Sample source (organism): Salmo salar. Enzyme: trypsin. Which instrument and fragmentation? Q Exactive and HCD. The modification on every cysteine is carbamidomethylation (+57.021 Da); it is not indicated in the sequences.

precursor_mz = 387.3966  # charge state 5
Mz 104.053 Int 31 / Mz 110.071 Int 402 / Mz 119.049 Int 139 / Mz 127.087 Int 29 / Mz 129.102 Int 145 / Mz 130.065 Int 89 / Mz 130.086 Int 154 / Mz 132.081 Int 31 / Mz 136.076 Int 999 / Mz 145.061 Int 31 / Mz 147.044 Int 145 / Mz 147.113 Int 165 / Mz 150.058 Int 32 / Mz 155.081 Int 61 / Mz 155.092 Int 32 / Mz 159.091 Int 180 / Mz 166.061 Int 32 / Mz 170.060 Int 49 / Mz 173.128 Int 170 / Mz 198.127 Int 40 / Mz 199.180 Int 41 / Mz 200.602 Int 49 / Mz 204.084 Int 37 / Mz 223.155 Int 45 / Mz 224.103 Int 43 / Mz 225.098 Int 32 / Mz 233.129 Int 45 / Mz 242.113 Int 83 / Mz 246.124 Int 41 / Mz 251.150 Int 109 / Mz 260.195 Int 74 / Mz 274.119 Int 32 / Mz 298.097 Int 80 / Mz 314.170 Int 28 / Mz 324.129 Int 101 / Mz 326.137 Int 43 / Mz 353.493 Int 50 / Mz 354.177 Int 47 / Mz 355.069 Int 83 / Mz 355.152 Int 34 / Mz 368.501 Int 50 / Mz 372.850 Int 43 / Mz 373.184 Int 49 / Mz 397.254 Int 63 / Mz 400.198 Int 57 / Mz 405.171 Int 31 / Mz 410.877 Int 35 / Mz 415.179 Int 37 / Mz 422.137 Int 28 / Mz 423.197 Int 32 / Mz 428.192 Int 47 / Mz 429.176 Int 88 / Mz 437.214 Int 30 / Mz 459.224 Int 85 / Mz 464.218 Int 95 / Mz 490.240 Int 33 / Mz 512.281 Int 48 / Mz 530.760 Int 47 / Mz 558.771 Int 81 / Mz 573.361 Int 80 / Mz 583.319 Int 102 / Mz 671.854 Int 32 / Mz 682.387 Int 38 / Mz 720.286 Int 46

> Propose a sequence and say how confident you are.
YPGSWLLHCHVADHIK
Estimated probability: 99%

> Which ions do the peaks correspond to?
110.07 -> imm(H), 127.09 -> int. PG-28, 129.10 -> y1-18, 130.09 -> y1-17, 136.08 -> imm(Y), 145.06 -> int. GS, 147.11 -> y1, 155.08 -> int. PG, 159.09 -> imm(W), 223.16 -> int. LH-28, 224.10 -> int. PGS-18, 233.13 -> a2, 242.11 -> int. PGS, 246.12 -> int. SW-28, 251.15 -> int. LH, 260.20 -> y2, 274.12 -> int. SW, 298.10 -> int. HC, 324.13 -> int. ADH, 372.85 -> y9^3, 373.18 -> y9^3 isotope, 397.25 -> y3, 405.17 -> b4, 423.20 -> int. HVAD, 428.19 -> int. PGSW, 437.21 -> int. ADHI, 490.24 -> y8^2, 512.28 -> y4, 558.77 -> y9^2, 583.32 -> y5, 671.85 -> y11^2, 682.39 -> y6

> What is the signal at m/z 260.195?
The peak at m/z 260.195 is y2: the last 2 residues (IK), charge 1+.